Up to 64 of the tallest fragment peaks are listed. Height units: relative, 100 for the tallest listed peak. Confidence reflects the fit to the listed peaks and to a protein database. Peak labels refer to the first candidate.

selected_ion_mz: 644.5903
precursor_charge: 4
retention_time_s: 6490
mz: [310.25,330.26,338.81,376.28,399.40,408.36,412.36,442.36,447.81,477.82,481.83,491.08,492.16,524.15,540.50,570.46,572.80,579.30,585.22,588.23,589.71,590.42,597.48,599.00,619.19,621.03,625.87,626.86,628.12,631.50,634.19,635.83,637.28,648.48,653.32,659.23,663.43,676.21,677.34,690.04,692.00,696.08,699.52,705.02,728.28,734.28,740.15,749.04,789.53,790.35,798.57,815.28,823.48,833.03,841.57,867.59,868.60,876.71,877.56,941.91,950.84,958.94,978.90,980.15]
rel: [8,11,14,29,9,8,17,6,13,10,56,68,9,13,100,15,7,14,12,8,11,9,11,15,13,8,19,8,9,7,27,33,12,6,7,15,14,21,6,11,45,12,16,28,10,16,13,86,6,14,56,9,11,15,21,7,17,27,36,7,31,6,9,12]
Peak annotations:
- 376.28: y1 +K(tmt)
- 491.08: y2 +D
- 619.19: y3 +Q
- 310.25: y3²⁺
- 676.21: y4 +G
- 823.48: y5 +F
- 447.81: y6²⁺ +A
- 663.43: y10²⁺
- 692.00: y11²⁺ +G
- 798.57: y13²⁺ +VN
- 958.94: y16²⁺ +SSF
- 588.23: b3 +(tmt)-MNL
- 659.23: b4 +A
- 625.87: b10²⁺
- 699.52: b11²⁺ +F
- 841.57: b14²⁺ +VNA
- 876.71: b15²⁺ +A
- 950.84: b16²⁺ +F
- 978.90: b17²⁺ +G
- 728.28: b5-H2O
- 815.28: b6-H2O
- 540.50: y8²⁺ or b8²⁺
- 749.04: b12²⁺ or y12²⁺
- 492.16: y2 isotope
- 677.34: y4 isotope
Candidate: (tmt)-MNLASSFVNGFVNAAFGQDK(tmt) (99%)
Modifications: a TMT 6/10/11-plex tag on the N-terminus and a TMT 6/10/11-plex tag on K20
Formula: C110[13C]8H181N27[15N]2O33S
Error: +0.6 ppm
Bond coverage: 12 of 19
Source protein: 26S proteasome non-ATPase regulatory subunit 2 (Psmd2, Q8VDM4)
Precursor neutral mass: 2574.332 Da

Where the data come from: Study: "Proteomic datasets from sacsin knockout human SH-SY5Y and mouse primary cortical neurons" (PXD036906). Material from Mus musculus was analysed. Peptides were generated by digestion with trypsin. Dissociation method: CID. Expect fragment mass errors of up to 0.5 m/z.